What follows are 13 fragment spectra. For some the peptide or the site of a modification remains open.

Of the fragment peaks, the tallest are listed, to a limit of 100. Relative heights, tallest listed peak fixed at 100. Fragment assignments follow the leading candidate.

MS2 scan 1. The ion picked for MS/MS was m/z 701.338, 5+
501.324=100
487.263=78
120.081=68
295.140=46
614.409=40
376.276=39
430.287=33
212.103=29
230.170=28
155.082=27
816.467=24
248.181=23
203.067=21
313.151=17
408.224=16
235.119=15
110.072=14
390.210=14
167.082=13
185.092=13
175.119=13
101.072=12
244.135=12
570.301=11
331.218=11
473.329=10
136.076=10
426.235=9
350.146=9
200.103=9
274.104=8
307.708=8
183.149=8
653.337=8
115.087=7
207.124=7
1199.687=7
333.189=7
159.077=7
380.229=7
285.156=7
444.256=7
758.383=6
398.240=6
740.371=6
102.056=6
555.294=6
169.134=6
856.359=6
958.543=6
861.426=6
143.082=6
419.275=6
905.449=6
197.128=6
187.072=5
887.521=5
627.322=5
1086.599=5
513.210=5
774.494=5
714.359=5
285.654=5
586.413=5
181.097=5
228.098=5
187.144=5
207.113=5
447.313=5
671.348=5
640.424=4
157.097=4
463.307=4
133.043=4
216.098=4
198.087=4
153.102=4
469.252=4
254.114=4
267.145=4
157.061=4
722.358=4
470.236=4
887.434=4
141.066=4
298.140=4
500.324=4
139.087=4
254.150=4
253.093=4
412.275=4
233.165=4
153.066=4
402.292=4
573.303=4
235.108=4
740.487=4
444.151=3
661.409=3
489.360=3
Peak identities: no assignments
Putative peptide: unassigned

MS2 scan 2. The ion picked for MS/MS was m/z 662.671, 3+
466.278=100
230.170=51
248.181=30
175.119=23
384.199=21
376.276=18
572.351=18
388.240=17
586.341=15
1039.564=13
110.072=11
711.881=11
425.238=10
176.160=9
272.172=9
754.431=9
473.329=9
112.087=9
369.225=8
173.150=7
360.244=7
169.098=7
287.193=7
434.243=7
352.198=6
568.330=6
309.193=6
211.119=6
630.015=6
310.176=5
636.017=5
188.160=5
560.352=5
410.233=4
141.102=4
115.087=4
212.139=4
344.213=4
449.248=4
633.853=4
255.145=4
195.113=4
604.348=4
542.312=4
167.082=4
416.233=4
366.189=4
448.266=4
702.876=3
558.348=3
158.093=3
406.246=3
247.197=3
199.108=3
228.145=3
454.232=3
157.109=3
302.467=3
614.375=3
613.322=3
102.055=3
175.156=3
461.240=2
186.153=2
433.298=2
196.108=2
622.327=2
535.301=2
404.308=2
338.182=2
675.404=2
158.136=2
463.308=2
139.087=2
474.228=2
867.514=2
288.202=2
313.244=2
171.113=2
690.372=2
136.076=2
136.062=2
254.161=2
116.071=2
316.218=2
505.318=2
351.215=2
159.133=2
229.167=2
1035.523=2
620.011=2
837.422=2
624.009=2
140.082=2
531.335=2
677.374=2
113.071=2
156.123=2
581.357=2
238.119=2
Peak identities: y1 = 175.119, y2 = 272.172, y3 = 369.225, y4 = 466.278, y8^2 = 474.228, b1 = 287.193, b2 = 388.240, b4 = 586.341, b6 = 754.431, b7 = 867.514, b9 = 1039.564, b11^2 = 633.853, b12^2 = 677.374, y1-H2O = 157.109, y1-NH3 = 158.093, y2-H2O = 254.161, y2-NH3 = 255.145, y3-H2O = 351.215, y3-NH3 = 352.198, y4-H2O = 448.266, y4-NH3 = 449.248, y5-H3PO4 = 535.301, y6-H3PO4 = 622.327, y8-H3PO4^2 = 425.238, b4-H2O = 568.330, b13-H3PO4^2 = 711.881, a2 = 360.244, a4 = 558.348, parent-H3PO4^3 = 630.015, PA-CO internal = 141.102, PA internal = 169.098, LG internal = 171.113, PP internal = 195.113, TP internal = 199.108, AR internal = 228.145, PALGD internal = 454.232, imm(R-NH3) = 112.087, whole tag = 230.170, b1+i = 288.202
Putative peptide: [TMT6plex]-GTPTPALGDARSS[Phospho]PPPR (confidence 0.95)

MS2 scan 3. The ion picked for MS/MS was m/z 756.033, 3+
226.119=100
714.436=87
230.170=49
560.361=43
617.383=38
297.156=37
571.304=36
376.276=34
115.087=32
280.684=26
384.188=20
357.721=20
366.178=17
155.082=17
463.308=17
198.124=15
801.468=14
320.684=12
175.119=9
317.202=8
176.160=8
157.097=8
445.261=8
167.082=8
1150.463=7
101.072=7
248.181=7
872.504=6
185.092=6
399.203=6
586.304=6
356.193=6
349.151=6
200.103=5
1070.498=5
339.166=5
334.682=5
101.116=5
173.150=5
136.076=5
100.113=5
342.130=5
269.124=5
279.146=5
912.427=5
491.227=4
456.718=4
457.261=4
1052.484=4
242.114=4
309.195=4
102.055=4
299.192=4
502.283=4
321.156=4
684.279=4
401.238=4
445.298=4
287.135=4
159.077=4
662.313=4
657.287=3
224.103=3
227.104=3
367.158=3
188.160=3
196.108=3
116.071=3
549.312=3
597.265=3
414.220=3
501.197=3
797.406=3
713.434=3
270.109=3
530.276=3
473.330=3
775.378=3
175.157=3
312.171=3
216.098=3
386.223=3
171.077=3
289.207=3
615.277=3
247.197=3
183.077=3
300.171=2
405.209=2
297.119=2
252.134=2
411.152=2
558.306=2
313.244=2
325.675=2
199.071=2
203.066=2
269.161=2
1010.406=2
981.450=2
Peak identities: y1 = 376.276, y2 = 463.308, y3 = 560.361, y3^2 = 280.684, y4 = 617.383, y4^2 = 309.195, y5 = 714.436, y5^2 = 357.721, y6 = 801.468, y6^2 = 401.238, y7 = 872.504, y9^2 = 549.312, b1 = 317.202, b2 = 445.261, b3 = 502.283, b7 = 1010.406, y2-H2O = 445.298, b4-H3PO4 = 571.304, b6-H3PO4 = 797.406, b7-H3PO4 = 912.427, b9-H3PO4 = 1070.498, b9-H2O = 1150.463, a1 = 289.207, PG internal = 155.082, SP-CO internal = 157.097, SA internal = 159.077, SP-H2O internal = 167.082, SP internal = 185.092, PQ-CO internal = 198.124, QA internal = 200.103, DS internal = 203.066, SPG-H2O internal = 224.103, PQ internal = 226.119, PE internal = 227.104, SPG internal = 242.114, PGP internal = 252.134, QAS-H2O internal = 269.124, QAS internal = 287.135, APQ internal = 297.156, SPGP internal = 339.166, PED internal = 342.130, SAPQ internal = 384.188, imm(Q) = 101.072, imm(E) = 102.055, whole tag = 230.170
Putative peptide: [TMT6plex]-SQGS[Phospho]PEDSAPQASPGPSK[TMT6plex] picked at isotope +1 (confidence 0.99)

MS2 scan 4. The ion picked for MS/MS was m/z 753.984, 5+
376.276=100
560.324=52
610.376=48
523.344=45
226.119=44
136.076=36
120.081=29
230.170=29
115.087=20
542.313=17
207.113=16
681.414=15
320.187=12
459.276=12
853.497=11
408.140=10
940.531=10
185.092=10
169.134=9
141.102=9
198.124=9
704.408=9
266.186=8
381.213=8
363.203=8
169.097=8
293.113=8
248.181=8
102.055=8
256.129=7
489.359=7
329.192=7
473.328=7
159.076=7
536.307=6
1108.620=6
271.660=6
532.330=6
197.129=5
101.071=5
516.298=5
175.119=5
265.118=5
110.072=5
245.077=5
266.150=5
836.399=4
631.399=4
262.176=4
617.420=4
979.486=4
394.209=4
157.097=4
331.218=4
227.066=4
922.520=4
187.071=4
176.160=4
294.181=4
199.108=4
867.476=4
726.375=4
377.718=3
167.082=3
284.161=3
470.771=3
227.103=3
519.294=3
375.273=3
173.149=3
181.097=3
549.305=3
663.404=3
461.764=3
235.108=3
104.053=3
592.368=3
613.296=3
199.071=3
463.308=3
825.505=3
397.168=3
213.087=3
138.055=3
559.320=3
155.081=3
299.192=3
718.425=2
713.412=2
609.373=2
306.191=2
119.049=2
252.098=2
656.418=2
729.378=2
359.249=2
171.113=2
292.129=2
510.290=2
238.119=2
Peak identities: no assignments
Putative peptide: no peptide assigned

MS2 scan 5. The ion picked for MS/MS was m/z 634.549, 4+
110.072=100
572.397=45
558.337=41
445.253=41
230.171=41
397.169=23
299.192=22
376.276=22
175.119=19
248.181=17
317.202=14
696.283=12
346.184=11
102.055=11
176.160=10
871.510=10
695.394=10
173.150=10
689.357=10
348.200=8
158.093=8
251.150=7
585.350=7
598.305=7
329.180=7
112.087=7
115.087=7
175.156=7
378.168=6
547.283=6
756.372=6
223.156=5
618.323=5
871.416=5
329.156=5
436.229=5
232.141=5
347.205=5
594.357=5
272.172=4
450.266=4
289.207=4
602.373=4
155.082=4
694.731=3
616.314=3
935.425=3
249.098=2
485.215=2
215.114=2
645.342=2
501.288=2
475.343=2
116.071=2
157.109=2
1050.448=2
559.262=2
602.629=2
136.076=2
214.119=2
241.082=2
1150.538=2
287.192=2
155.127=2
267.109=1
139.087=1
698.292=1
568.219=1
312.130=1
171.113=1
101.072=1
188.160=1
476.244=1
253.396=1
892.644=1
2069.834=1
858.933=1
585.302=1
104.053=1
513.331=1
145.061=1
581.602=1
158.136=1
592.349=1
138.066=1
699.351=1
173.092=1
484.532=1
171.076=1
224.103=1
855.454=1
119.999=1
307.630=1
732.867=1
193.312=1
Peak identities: no assignments
Putative peptide: no reliable match

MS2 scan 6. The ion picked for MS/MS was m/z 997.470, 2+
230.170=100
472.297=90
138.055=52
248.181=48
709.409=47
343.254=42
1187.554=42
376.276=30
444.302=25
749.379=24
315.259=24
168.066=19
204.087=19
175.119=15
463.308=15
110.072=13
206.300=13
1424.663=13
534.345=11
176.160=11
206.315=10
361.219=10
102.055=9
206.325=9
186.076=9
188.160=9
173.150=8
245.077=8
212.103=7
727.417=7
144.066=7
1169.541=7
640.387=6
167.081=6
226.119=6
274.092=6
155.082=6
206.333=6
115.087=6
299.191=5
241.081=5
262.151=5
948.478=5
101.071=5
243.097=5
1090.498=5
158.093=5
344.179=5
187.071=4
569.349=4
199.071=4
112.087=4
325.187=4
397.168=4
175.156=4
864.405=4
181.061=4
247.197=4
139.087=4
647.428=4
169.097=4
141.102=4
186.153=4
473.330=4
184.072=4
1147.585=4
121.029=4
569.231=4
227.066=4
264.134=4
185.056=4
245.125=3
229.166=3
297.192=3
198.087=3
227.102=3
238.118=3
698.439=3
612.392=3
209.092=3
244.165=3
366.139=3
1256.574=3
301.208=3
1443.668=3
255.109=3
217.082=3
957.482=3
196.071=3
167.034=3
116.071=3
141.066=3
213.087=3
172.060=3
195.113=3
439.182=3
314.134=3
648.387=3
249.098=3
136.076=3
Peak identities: no assignments
Putative peptide: unassigned

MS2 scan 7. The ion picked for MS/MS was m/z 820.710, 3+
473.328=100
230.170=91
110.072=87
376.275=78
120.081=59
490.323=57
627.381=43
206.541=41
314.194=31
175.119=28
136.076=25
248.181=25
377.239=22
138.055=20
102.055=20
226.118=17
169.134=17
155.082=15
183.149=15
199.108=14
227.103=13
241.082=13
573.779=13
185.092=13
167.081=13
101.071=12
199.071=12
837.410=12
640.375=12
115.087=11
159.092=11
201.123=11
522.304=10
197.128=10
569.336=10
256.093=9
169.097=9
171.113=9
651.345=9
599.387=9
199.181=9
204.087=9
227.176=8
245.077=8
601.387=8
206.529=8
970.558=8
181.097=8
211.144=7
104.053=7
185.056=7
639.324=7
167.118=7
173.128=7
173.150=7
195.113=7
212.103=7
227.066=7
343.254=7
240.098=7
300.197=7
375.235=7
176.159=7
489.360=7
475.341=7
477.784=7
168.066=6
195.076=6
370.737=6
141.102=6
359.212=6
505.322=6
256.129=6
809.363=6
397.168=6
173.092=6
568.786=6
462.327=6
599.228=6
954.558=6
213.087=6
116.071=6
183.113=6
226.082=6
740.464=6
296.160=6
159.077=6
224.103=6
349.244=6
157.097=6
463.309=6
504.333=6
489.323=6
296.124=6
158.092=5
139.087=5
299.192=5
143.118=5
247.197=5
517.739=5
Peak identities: y1 = 175.119, y3 = 375.235, y4 = 522.304, y5 = 651.345, y7 = 837.410, b1 = 377.239, b2 = 490.323, b3 = 627.381, b3^2 = 314.194, b4 = 740.464, b4^2 = 370.737, y1-NH3 = 158.092, a1 = 349.244, a2 = 462.327, a3 = 599.387, imm(E) = 102.055, imm(H) = 110.072, imm(F) = 120.081, whole tag = 230.170
Putative peptide: [TMT6plex]-FIHLLDDDES[Phospho]EGEEFTVR (confidence 0.99)

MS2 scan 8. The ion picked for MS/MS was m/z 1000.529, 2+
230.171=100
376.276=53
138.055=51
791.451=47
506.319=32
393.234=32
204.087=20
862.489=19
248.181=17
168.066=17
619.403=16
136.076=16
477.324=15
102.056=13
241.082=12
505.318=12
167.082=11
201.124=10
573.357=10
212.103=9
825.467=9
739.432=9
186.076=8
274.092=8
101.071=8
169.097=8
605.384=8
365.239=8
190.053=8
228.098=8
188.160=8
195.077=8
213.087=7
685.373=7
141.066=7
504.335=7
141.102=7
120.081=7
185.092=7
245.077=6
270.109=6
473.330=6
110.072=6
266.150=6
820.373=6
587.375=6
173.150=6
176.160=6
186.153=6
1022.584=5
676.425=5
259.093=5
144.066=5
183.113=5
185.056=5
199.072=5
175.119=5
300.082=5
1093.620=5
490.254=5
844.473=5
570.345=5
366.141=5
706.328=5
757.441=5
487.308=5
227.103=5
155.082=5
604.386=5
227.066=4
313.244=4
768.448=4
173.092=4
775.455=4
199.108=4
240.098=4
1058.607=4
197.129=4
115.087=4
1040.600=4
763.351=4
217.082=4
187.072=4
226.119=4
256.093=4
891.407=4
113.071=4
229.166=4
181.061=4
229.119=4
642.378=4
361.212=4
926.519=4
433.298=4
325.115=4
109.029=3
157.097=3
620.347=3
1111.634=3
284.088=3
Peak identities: y1 = 376.276, y2 = 504.335, y5 = 775.455, b1 = 393.234, b2 = 506.319, b3 = 619.403, b4 = 676.425, b5 = 791.451, b6 = 862.489, b8 = 1058.607, y2-NH3 = 487.308, y3-H2O = 573.357, y5-H2O = 757.441, y9-H3PO4 = 1111.634, b6-H2O = 844.473, b8-H2O = 1040.600, a1 = 365.239, imm(Q) = 101.071, imm(Y) = 136.076, whole tag = 230.171
Putative peptide: [TMT6plex]-YLLGDAPVS[Phospho]PSSQK[TMT6plex] (confidence 0.90) / [TMT6plex]-YLLGDAPVSPSS[Phospho]QK[TMT6plex] (confidence 0.05)
Same sequence; the site is what is uncertain.

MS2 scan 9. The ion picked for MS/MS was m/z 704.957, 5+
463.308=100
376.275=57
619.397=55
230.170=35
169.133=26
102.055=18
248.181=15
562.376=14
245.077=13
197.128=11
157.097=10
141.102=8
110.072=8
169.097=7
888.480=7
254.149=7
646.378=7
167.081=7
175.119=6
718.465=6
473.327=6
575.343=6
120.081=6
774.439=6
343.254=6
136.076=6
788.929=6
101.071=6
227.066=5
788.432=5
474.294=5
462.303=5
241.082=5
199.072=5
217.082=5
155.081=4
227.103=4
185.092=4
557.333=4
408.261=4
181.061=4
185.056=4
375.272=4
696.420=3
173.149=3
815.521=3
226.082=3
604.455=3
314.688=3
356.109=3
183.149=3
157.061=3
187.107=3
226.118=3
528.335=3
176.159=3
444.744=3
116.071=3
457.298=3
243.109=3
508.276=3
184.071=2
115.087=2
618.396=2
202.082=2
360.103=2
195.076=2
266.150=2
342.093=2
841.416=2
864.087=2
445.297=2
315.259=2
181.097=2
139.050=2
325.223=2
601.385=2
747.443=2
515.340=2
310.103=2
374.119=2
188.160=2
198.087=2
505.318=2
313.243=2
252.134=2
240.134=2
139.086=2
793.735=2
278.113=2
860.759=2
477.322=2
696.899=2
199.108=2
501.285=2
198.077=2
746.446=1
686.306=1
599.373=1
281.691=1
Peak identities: no assignments
Putative peptide: no confident match

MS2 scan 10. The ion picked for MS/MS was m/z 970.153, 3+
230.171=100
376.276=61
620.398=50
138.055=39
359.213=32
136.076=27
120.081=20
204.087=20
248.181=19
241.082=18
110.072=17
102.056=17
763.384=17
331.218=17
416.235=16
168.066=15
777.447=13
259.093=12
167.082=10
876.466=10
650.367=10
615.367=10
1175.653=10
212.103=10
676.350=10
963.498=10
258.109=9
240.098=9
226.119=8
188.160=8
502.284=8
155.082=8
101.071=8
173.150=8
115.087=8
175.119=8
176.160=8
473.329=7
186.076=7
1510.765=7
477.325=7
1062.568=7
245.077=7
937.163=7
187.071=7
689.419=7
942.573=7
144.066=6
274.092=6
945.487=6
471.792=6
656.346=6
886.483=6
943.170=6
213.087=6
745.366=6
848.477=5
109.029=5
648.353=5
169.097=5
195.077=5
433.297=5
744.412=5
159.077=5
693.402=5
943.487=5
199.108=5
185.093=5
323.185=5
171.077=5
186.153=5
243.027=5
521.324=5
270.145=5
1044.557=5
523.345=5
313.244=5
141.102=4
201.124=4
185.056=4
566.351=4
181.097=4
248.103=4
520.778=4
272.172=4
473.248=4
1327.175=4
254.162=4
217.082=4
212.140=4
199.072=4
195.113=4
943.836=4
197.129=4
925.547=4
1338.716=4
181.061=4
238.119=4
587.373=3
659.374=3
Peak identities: y1 = 376.276, y2 = 523.345, y3 = 620.398, y6^2 = 520.778, b1 = 359.213, b2 = 416.235, b4 = 676.350, b5 = 763.384, b6 = 876.466, b7 = 963.498, b8 = 1062.568, b9 = 1175.653, b10 = 1338.716, b12 = 1510.765, y4-H3PO4 = 689.419, y6-H3PO4 = 942.573, y6-H3PO4^2 = 471.792, y7-H3PO4^2 = 521.324, y9-H3PO4^2 = 650.367, b5-H2O = 745.366, b7-H2O = 945.487, b8-H2O = 1044.557, a1 = 331.218, a4 = 648.353, a6 = 848.477, parent-H3PO4^3 = 937.163, imm(E) = 102.056, imm(F) = 120.081, imm(Y) = 136.076, whole tag = 230.171
Putative peptide: [TMT6plex]-EGPYSISVLYGDEEVPRS[Phospho]PFK[TMT6plex] picked at isotope +1 (confidence 0.99)

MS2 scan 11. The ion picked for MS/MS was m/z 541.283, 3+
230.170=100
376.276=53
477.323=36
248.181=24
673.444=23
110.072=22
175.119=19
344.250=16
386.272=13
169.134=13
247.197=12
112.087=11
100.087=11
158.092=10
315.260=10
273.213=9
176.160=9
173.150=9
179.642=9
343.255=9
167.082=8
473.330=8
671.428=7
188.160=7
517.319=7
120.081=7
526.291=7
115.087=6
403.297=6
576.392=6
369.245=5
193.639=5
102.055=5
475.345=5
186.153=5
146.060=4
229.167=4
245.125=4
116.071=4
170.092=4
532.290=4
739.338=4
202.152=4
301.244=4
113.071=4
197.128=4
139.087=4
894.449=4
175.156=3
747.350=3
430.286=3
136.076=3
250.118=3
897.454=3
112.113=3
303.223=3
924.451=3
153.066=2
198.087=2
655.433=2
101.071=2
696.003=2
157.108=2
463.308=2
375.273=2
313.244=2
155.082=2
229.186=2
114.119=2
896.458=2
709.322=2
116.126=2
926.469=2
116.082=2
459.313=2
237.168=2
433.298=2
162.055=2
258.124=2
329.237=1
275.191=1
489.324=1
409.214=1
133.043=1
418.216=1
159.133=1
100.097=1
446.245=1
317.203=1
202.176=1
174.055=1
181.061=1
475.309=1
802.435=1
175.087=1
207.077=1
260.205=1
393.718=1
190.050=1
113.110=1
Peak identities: no assignments
Putative peptide: not identified

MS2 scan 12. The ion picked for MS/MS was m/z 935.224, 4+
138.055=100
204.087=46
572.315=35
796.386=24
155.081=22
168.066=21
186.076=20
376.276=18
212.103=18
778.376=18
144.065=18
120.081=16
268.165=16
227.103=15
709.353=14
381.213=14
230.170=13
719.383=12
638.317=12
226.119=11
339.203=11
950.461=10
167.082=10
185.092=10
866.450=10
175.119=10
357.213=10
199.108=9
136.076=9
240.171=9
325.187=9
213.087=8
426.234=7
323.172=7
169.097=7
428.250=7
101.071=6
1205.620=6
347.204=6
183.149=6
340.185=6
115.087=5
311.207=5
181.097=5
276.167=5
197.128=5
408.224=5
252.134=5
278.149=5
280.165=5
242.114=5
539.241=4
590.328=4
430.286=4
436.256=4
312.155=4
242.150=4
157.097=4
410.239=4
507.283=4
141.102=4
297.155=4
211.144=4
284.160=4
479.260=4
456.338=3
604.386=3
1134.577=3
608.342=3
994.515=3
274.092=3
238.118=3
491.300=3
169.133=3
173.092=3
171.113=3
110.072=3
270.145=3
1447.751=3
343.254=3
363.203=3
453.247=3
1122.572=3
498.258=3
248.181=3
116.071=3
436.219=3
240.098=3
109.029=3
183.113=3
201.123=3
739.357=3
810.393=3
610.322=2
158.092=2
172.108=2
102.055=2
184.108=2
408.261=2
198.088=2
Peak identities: no assignments
Putative peptide: no confident match

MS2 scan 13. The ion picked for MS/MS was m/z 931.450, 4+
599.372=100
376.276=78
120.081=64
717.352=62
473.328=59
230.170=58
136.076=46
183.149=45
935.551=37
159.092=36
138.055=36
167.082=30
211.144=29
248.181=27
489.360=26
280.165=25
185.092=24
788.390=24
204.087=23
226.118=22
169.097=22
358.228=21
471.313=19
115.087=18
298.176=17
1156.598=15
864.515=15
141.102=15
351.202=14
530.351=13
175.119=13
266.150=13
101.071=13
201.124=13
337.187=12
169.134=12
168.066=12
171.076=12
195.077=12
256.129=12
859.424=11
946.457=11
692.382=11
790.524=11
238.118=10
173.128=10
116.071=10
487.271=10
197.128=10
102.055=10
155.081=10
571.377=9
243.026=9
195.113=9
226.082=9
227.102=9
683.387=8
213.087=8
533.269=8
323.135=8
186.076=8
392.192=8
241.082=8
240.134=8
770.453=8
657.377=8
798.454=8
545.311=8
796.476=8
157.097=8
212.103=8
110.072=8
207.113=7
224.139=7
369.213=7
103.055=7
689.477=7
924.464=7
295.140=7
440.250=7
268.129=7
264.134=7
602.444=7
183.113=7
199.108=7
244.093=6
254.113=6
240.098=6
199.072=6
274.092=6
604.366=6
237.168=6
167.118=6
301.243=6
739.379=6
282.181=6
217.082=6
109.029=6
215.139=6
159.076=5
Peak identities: no assignments
Putative peptide: no confident match

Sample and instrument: The sample is from Homo sapiens. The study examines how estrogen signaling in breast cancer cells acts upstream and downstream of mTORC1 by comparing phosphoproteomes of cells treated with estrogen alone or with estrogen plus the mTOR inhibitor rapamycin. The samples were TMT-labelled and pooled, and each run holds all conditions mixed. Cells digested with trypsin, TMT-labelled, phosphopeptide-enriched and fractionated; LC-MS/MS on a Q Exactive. The spectra were recorded on Q Exactive.